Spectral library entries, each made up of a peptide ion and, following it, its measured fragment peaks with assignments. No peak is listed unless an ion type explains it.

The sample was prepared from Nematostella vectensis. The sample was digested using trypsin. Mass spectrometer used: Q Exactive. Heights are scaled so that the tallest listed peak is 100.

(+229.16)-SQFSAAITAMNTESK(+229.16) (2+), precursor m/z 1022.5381
120.081 (9) <F immonium>;
230.169 (100) <intact tag>;
289.206 (6) <a1+>;
317.201 (15) <b1+>;
376.274 (69) <y1+>;
445.256 (16) <b2+>;
463.306 (29) <y2+>;
564.335 (7) <a3+>;
592.331 (10) <b3+>;
679.356 (14) <b4+>;
693.396 (10) <y4+>;
722.405 (6) <a5+>;
732.380 (4) <b5-H2O+>;
750.395 (20) <b5+>;
790.411 (9) <y5-NH3+>;
793.437 (6) <a6+>;
807.442 (13) <y5+>;
821.431 (33) <b6+>;
934.516 (18) <b7+>;
938.479 (10) <y6+>;
1009.510 (13) <y7+>;
1035.563 (14) <b8+>;
1088.591 (7) <b9-H2O+>;
1106.596 (7) <b9+>;
1110.564 (31) <y8+>;
1223.646 (12) <y9+>;
1237.643 (6) <b10+>;
1294.675 (9) <y10+>;
1365.712 (4) <y11+>;
1452.749 (13) <b12+>;
1581.766 (6) <b13+>;
1599.812 (8) <y13+>
Posterior probability: 99%

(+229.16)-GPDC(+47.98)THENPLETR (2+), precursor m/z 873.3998
102.055 (2) <E immonium>;
110.071 (3) <H immonium>;
112.087 (3) <R-NH3 immonium>;
158.091 (8) <y1-NH3+>;
175.118 (31) <y1+>;
183.148 (4) <PL-CO internal>;
211.143 (4) <PL internal>;
230.169 (31) <intact tag>;
239.113 (3) <TH internal>;
258.155 (2) <y2-H2O+>;
259.139 (4) <y2-NH3+>;
259.195 (7) <a1+>;
267.108 (2) <HE internal>;
276.165 (63) <y2+>;
287.190 (36) <b1+>;
340.185 (5) <PLE internal>;
381.149 (3) <HEN internal>;
384.243 (3) <b2+>;
387.196 (3) <y3-H2O+>;
405.208 (14) <y3+>;
482.197 (3) <THEN internal>;
499.269 (100) <b3+>;
518.292 (4) <y4+>;
598.317 (4) <y5-NH3+>;
615.344 (54) <y5+>;
632.252 (3) <b4-H2O+>;
650.264 (5) <b4+>;
711.375 (2) <y6-H2O+>;
712.358 (7) <y6-NH3+>;
729.386 (46) <y6+>;
733.299 (2) <b5-H2O+>;
751.311 (4) <b5+>;
840.414 (3) <y7-H2O+>;
858.428 (21) <y7+>;
860.372 (2) <a6+>;
888.364 (3) <b6+>;
989.410 (2) <a7+>;
995.486 (34) <y8+>;
1017.411 (5) <b7+>;
1078.522 (3) <y9-H2O+>;
1096.534 (26) <y9+>;
1131.451 (5) <b8+>
Posterior probability: 90%